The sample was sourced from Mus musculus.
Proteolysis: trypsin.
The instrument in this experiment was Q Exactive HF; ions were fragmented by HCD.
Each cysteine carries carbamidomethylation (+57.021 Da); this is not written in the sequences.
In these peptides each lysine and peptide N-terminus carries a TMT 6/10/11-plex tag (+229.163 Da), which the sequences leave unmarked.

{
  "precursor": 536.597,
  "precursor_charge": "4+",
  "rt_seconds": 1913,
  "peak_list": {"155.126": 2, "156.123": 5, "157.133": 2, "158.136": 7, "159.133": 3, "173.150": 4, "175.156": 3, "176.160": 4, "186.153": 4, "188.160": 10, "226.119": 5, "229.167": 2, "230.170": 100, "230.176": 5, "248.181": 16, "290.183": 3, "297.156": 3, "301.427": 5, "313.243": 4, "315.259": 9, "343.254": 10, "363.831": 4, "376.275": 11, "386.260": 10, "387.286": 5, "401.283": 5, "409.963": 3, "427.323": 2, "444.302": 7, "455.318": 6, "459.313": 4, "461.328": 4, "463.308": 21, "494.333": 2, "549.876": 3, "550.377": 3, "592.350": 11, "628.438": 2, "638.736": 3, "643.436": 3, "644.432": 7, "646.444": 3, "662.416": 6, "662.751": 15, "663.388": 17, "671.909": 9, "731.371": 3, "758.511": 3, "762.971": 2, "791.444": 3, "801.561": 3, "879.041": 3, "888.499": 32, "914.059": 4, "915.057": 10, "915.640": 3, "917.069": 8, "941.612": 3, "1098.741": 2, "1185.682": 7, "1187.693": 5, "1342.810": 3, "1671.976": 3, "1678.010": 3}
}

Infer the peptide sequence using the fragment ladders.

Neutral precursor mass: 2142.359 Da, from m/z 536.597 at charge 4+.

The y ladder begins at 19.018 (water plus a proton) and is read from the C-terminus:
y1 376.275: +357.257 = K(+229.16)
y2 463.308: +87.033 = S
y3 592.350: +129.042 = E
y4 663.388: +71.038 = A
y5 791.444: +128.056 = Q
y6 888.499: +97.055 = P
y8 1342.810: +454.311 = a gap that fits K(+229.16) + P (order open)
Beyond the last y ion, up to the whole peptide (MH+): 800.56 = an open gap

Take a proton (1.007) as the start and read the b series from the N-terminus:
b1 343.254: +342.247 = L/I with the terminal +229.16
b2 444.302: +101.048 = T
b3 801.561: +357.259 = K(+229.16)

From these steps alone: LTK{454.311}PQAESK. L = Leu or Ile.

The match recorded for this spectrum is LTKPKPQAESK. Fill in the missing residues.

PK(tmt) accounts for the 454.311 gap (calc. 454.311).
Calculated mass 2142.355 Da; observed 2142.359 Da.

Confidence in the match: 0.99
Peak identities:
cleaved tag	230.170
internal-PQA	297.156
a1	315.259
b1	343.254
y1	376.275
b3²⁺	401.283
b2	444.302
y2	463.308
b7³⁺	494.333
y3	592.350
b5²⁺	628.438
y4	663.388
y8²⁺	671.909
y5	791.444
b3	801.561
y6	888.499
y8	1342.810